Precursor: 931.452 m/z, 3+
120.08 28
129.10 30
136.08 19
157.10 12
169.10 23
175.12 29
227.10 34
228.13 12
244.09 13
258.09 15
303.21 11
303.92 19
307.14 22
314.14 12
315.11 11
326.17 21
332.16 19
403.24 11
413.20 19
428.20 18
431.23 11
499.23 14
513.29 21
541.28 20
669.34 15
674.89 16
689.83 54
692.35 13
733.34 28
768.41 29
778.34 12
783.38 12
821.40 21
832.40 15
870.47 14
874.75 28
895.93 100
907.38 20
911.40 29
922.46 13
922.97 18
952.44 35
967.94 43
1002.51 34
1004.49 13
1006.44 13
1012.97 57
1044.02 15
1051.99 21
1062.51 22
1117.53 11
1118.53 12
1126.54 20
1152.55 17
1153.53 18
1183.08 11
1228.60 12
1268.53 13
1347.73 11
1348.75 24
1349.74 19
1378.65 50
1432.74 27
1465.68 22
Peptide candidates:
- LGPC(cam)LQVYAPEVSPESIMEC(cam)ATGKR, probability 99%
Elemental formula: C119H194N32O39S3
Share of listed intensity explained: 60%
Bonds covered: 15 of 24
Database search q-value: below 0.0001
From protein: Gamma-interferon-inducible lysosomal thiol reductase (Ifi30, Q9ESY9)
Location: 156-180
Species: Mus musculus
Order taken from the database: L1-G2, P3-C4, Y8-A9, P10-E11, P14-E15, S16-I17, C20-G23
What each peak is: 895.93 y16++, 1012.97 y18++, 689.83 y12++, 1378.65 y12, 952.44 y8, 227.10 PE internal, 1002.51 b9, 175.12 y1, 768.41 b7, 874.75 y23+++, 733.34 y13++, 169.10 AP internal, 1062.51 y19++, 1465.68 y13, 821.40 y7, 326.17 PEV internal, 513.29 a5, 1126.54 y20++, 541.28 b5, 136.08 Imm-Y, 332.16 YAP internal, 413.20 PEVS internal, 428.20 b4, 1152.55 y10, 669.34 b6, 692.35 y6, 314.14 SPE internal, 1228.60 b11, 228.13 QV internal, 1183.08 y21++, 315.11 GPC(cam) internal, 303.21 y2, 1117.53 y20-H2O++

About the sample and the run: Species: Mus musculus. The proteins were cleaved with trypsin. Instrument = Q Exactive HF-X; fragmentation = HCD.